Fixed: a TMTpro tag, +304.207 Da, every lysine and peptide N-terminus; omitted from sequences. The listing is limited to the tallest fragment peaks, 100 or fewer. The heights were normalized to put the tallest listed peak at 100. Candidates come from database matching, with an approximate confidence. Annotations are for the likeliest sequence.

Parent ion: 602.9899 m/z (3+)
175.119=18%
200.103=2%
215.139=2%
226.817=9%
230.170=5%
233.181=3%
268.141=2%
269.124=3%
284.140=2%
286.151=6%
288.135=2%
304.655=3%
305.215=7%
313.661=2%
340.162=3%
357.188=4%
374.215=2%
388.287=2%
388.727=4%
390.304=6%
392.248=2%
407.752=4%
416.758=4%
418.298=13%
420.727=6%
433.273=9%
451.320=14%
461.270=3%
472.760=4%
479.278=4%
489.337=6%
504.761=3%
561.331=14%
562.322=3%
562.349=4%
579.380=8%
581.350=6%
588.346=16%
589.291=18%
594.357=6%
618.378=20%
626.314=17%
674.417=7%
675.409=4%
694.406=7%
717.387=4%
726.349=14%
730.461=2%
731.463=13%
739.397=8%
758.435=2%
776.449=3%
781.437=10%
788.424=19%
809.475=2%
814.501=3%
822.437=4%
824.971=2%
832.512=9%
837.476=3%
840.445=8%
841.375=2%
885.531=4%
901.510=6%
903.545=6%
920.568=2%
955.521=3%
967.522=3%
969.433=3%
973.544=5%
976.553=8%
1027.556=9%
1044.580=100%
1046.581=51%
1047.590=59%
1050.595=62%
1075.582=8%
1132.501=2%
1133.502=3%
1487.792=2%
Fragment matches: whole tag (305.215) | b1 (392.248) | y1 (451.320) | b2-H2O (461.270) | b2 (479.278) | y2-NH3 (562.349) | y2 (579.380) | b3 (626.314) | y3 (694.406) | b4 (739.397) | b5-CH4SO (776.449) | y4 (781.437) | b5-H2O (822.437) | b5 (840.445) | y5 (967.522)
Proposed peptide: SSM(ox)ITWSDQK, probable, 90%
Calculated monoisotopic mass: 1805.9479 Da; Explained intensity: 14%; Backbone bonds with an ion: 9 of 9; Taxon: Bdellovibrio bacteriovorus; Stretches of unproven order: none
Apparently also in the isolation window: IAELTAQR, 2+, precursor 603.36. Ions: y1 (175.119) | y3 (374.215) | b2 (489.337) | y5 (588.346) | b3 (618.378) | y6 (717.387) | b4 (731.463) | y7 (788.424) | b5 (832.512) | b6 (903.545)

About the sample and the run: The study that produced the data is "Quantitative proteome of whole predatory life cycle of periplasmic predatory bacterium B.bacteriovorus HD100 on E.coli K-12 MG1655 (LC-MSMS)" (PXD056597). Organism: Bdellovibrio bacteriovorus HD100. The study measures the proteome of the predatory bacterium Bdellovibrio bacteriovorus HD100 across its whole predatory life cycle on Escherichia coli K-12 MG1655 prey, sampling from 15 min to 7 h after mixing, plus attack-phase predator and prey-only controls. Each biological replicate (five in total) was TMTpro 18-plex labelled with a pooled reference, then fractionated at high pH before LC-MS/MS. Conditions of this sample: strain: HD100 and K-12 MG1655; material: cell pellet; genotype: wild type; medium: Ca/HEPES buffer. Digestion: trypsin. For these measurements the instrument was Orbitrap Fusion Lumos.